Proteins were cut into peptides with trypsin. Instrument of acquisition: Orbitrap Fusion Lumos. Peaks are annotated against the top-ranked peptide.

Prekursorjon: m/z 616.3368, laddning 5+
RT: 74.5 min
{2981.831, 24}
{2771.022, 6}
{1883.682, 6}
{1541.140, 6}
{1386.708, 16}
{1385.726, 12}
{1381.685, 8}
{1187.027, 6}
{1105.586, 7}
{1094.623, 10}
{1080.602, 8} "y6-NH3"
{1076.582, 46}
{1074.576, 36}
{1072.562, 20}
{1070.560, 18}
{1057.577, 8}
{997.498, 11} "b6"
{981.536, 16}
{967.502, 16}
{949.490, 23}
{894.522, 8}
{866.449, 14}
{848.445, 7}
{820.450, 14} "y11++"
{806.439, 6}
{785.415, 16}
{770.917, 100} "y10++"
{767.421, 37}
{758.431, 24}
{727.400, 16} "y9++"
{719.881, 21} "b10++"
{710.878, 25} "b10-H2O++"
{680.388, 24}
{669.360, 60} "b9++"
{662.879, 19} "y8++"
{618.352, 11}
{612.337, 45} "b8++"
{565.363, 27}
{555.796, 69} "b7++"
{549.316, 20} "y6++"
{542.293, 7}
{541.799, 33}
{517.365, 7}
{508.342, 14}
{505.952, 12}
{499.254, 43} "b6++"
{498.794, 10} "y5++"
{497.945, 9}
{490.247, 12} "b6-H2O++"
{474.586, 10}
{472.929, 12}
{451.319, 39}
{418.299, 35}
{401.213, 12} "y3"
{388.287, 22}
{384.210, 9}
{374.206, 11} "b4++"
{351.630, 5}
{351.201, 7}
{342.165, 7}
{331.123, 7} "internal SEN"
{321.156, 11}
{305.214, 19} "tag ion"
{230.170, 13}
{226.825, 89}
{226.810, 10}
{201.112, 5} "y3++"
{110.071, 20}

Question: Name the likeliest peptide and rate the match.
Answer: (+304.21)-RGNDYSILNTVSENLTYK(+304.21)PER
Confidence in the match: confident, 99%